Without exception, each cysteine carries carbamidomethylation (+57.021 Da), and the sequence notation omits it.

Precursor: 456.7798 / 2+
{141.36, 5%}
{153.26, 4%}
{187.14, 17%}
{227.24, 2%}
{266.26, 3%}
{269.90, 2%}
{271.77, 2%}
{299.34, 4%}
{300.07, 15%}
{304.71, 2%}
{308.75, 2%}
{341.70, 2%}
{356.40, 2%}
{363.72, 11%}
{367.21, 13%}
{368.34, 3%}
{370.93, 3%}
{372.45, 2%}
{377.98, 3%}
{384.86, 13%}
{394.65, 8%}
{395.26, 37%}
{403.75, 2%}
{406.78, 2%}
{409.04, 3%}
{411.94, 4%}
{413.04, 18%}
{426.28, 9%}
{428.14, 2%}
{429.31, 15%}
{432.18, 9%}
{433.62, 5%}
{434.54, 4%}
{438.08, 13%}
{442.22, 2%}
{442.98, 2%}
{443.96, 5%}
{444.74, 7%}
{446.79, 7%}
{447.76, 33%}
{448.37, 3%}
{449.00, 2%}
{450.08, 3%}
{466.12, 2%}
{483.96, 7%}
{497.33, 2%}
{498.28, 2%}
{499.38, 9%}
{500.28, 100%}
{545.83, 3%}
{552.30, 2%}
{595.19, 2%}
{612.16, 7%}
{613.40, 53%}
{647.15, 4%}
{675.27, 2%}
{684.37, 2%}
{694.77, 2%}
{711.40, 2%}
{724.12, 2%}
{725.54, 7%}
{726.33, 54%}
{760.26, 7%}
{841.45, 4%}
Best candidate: ADLIAYLK[+6.0201] (secure)
Modified residues: a heavy SILAC label on K8; Monoisotopic mass: 911.5423 Da; Precursor mass error: +3.0 ppm; Backbone bonds with an ion: 7 of 7; Protein: Cytochrome c, somatic (Cycs, P62897); Taxon: Mus musculus; Stretches of unproven order: none
Peak identities:
| m/z | ion |
|---|---|
| 153.26 | y1+ |
| 187.14 | b2+ |
| 266.26 | y2+ |
| 300.07 | b3+ |
| 363.72 | y6++ |
| 395.26 | b4-H2O+ |
| 413.04 | b4+ |
| 429.31 | y3+ |
| 447.76 | precursor-H2O++ |
| 500.28 | y4+ |
| 613.40 | y5+ |
| 647.15 | b6+ |
| 726.33 | y6+ |
| 760.26 | b7+ |
| 841.45 | y7+ |

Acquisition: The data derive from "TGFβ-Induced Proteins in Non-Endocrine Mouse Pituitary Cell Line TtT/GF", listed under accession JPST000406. Source organism: Mus musculus. Experimental condition: strain: TtT/GF; material: cultured cells; silac mix: vehicle (light) and SB431542 TGFβ receptor I inhibitor (heavy); fraction: fraction 7. Proteins were subjected to digestion with trypsin. The instrument was LTQ Orbitrap. The fragment scans are low resolution (about ±0.5 m/z).